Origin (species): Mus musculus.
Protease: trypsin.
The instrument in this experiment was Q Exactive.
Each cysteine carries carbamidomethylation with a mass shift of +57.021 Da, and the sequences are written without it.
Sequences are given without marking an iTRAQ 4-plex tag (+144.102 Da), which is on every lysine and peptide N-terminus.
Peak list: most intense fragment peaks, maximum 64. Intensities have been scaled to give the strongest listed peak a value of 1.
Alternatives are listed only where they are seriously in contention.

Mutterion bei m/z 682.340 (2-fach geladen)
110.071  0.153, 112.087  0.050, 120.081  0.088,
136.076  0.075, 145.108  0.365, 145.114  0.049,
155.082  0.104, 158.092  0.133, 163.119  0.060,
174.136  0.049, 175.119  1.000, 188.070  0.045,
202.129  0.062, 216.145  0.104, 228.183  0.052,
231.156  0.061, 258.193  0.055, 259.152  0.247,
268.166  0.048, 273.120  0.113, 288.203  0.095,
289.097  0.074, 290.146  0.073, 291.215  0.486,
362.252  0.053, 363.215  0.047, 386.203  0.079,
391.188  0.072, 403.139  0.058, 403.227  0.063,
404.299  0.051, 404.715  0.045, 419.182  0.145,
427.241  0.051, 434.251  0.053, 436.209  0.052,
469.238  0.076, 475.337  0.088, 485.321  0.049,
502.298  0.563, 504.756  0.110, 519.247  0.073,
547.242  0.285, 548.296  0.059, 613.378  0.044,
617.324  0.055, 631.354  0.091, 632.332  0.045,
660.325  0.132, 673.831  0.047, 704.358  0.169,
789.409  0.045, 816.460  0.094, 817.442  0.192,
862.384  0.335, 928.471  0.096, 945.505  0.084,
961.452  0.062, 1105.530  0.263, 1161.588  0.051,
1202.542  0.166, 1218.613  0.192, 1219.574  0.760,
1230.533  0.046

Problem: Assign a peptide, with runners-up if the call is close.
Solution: NCQLSDVLDR
Conf.: 99%

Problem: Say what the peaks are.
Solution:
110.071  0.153 [n/a], 112.087  0.050 [imm(R-NH3)], 120.081  0.088 [n/a],
136.076  0.075 [n/a], 145.108  0.365 [whole tag], 145.114  0.049 [n/a],
155.082  0.104 [n/a], 158.092  0.133 [y1-NH3+], 163.119  0.060 [n/a],
174.136  0.049 [n/a], 175.119  1.000 [y1+], 188.070  0.045 [n/a],
202.129  0.062 [n/a], 216.145  0.104 [n/a], 228.183  0.052 [n/a],
231.156  0.061 [a1+], 258.193  0.055 [n/a], 259.152  0.247 [b1+],
268.166  0.048 [n/a], 273.120  0.113 [y2-NH3+], 288.203  0.095 [n/a],
289.097  0.074 [int CQ], 290.146  0.073 [y2+], 291.215  0.486 [n/a],
362.252  0.053 [n/a], 363.215  0.047 [n/a], 386.203  0.079 [y3-NH3+],
391.188  0.072 [a2+], 403.139  0.058 [n/a], 403.227  0.063 [y3+],
404.299  0.051 [n/a], 404.715  0.045 [n/a], 419.182  0.145 [b2+],
427.241  0.051 [n/a], 434.251  0.053 [n/a], 436.209  0.052 [n/a],
469.238  0.076 [n/a], 475.337  0.088 [n/a], 485.321  0.049 [n/a],
502.298  0.563 [y4+], 504.756  0.110 [n/a], 519.247  0.073 [a3+],
547.242  0.285 [b3+], 548.296  0.059 [n/a], 613.378  0.044 [n/a],
617.324  0.055 [y5+], 631.354  0.091 [n/a], 632.332  0.045 [a4+],
660.325  0.132 [b4+], 673.831  0.047 [p-NH3++], 704.358  0.169 [y6+],
789.409  0.045 [n/a], 816.460  0.094 [n/a], 817.442  0.192 [y7+],
862.384  0.335 [b6+], 928.471  0.096 [y8-NH3+], 945.505  0.084 [y8+],
961.452  0.062 [b7+], 1105.530  0.263 [y9+], 1161.588  0.051 [n/a],
1202.542  0.166 [n/a], 1218.613  0.192 [n/a], 1219.574  0.760 [n/a],
1230.533  0.046 [n/a]

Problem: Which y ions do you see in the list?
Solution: y1, y2, y3, y4, y5, y6, y7, y8 and y9.

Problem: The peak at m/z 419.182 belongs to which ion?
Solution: Peak at m/z 419.182, assigned b2+: the first 2 residues (NC), charge 1+.

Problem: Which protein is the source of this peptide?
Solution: Lysozyme-like protein 4 (Lyzl4, Q9D925), residues 129 to 138.